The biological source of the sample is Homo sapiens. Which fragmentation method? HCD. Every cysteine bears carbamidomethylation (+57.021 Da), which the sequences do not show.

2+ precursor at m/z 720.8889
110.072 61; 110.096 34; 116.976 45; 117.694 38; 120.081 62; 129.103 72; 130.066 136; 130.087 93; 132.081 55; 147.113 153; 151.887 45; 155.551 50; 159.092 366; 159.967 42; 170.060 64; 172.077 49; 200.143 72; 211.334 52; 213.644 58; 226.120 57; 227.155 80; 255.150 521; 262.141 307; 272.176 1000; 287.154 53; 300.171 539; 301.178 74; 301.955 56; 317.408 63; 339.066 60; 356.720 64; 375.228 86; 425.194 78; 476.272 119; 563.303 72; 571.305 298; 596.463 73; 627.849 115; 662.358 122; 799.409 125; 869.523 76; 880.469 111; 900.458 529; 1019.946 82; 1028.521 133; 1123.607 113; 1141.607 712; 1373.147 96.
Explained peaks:
110.072 Imm-H
129.103 y1-H2O
130.087 y1-NH3
147.113 y1
159.092 Imm-W
262.141 y2
272.176 a2
300.171 b2
375.228 y3
425.194 internal THW
476.272 y4
571.305 y9++
627.849 y10++
662.358 y5
799.409 y6
900.458 y7
1028.521 y8
1123.607 y9-H2O
1141.607 y9
Putative IDs:
1. WLLQTHWTLDK, probability 99%
Elemental formula: C69H101N17O17; Theoretical neutral mass: 1439.7561 Da; Precursor error: +4.9 ppm; Explained intensity: 68%; Protein: Fermitin family homolog 3 (FERMT3, Q86UX7); Location: 72-82; Precursor neutral mass: 1439.763 Da; Order not fixed by the main ion series: none